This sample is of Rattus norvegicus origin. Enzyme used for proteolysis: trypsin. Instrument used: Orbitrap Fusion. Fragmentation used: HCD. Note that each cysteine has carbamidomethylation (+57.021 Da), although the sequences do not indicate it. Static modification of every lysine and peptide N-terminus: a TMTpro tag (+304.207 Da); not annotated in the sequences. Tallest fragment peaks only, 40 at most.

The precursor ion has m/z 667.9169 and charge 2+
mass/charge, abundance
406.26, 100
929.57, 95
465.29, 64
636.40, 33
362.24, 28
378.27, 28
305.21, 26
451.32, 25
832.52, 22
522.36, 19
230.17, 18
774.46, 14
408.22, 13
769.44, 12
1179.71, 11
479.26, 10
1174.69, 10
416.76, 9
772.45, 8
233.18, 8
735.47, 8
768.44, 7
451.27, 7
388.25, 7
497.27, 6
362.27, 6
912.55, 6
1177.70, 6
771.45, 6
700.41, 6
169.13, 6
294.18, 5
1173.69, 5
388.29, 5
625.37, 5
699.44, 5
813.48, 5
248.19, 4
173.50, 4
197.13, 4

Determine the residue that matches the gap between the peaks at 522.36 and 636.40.
The spacing of 114.04 matches asparagine (N), whose residue mass is 114.04.

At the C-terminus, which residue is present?
The residue is lysine (K).

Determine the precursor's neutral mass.
Taking the proton mass 1.00728 off the m/z and then multiplying by 2 gives 1333.819 Da.

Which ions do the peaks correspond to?
451.32: y_1 +K
522.36: y_2 +A
636.40: y_3 +N
735.47: y_4 +V
832.52: y_5 +P
416.76: y_5^2+
929.57: y_6 +P
465.29: y_6^2+
406.26: b_1 +T
699.44: b_4 +PPV
813.48: b_5 +N
912.55: y_6-NH3
378.27: a_1
169.13: internal PV-CO
197.13: internal PV
294.18: internal PPV
408.22: internal PPVN
479.26: internal PPVNA
305.21: intact tag

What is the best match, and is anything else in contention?
TPPVNAK - very high, 99%

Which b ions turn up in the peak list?
b1, b4 and b5.